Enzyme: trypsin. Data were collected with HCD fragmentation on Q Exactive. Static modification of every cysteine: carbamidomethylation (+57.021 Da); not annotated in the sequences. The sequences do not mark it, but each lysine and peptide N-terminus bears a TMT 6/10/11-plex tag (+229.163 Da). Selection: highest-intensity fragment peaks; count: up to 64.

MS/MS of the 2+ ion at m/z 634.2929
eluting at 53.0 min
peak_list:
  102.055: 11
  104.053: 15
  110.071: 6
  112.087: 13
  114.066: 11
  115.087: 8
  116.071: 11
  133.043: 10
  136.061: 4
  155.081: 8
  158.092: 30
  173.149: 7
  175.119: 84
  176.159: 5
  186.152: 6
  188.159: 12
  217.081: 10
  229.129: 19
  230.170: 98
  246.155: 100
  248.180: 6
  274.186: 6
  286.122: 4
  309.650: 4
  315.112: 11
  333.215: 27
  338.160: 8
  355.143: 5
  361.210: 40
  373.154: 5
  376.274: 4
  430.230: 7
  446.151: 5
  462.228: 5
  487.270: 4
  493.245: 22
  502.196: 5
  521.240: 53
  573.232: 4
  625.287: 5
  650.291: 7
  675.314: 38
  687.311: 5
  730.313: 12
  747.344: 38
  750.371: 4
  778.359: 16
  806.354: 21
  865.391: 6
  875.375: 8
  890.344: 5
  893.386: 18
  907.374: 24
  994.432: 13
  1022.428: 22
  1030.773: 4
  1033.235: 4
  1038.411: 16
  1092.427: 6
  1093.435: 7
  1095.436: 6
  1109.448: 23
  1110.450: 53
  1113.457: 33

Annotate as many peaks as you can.
175.119  y1
246.155  y2
462.228  y4
650.291  y6
747.344  y7
907.374  y8
361.210  b1
521.240  b2
675.314  b4
806.354  b5
893.386  b6
1022.428  b7
158.092  y1-NH3
229.129  y2-NH3
730.313  y7-NH3
890.344  y8-NH3
875.375  b6-H2O
333.215  a1
493.245  a2
778.359  a5
865.391  a6
994.432  a7
625.287  prec-H2O^2+
155.081  int PG
217.081  int SE
286.122  int PGM
315.112  int CPG
373.154  int PGMS
446.151  int CPGM
502.196  int PGMSE
573.232  int PGMSEA
102.055  immonium E
104.053  immonium M
112.087  immonium R-NH3
133.043  immonium C(cam)
230.170  whole tag

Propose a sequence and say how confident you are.
MCPGMSEAR (prob. 99%)

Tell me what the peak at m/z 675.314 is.
m/z 675.314 is due to b4, that is, the first 4 residues (MCPG), charge 1+.

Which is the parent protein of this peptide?
Mas-related G-protein coupled receptor member F (Mrgprf, Q8VCJ6), residues 17 to 25.

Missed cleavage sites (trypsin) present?
None were missed.

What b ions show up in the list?
b1, b2, b4, b5, b6 and b7.